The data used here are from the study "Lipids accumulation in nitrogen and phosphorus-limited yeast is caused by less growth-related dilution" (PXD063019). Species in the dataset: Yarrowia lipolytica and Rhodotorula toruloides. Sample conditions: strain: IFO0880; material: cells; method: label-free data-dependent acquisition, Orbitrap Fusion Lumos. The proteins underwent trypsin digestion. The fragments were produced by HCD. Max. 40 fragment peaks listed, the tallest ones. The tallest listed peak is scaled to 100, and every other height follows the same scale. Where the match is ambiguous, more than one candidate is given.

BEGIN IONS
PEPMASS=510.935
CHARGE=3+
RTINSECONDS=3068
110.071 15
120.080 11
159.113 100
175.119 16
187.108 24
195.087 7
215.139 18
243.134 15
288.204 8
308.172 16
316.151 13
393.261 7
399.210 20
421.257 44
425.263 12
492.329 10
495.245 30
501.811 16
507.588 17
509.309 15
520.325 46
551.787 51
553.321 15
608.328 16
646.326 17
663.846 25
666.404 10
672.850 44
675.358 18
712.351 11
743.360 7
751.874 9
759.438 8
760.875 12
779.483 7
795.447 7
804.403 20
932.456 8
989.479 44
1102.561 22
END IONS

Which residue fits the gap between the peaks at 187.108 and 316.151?
The difference is 129.043, which corresponds to glutamate (E), residue mass 129.043.

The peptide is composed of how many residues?
13 residues long.

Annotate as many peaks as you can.
y1 175.119
y3 399.210
y5 675.358
y6 804.403
y7 932.456
y8 989.479
y8++ 495.245
y9 1102.561
y9++ 551.787
y10++ 608.328
y11++ 672.850
b2 187.108
b3 316.151
y11-H2O++ 663.846
a2 159.113
EI-CO internal 215.139
EI internal 243.134
Imm-H 110.071

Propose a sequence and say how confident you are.
SVEIIGQEYISHR
Confidence in the match: high, 99%
Next best: n/a

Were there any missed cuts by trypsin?
Zero.

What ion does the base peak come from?
m/z 159.113 is a2: the first 2 residues (SV), charge 1+, minus CO.

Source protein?
Maintenance of telomere capping protein 1 (Rt10032_c07g3274, A0A511KFV6, Rhodotorula toruloides), residues 545 to 557 (not unique: other genes encoding it, 2).

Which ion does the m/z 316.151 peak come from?
Peak m/z 316.151 -> b3: the first 3 residues (SVE), charge 1+.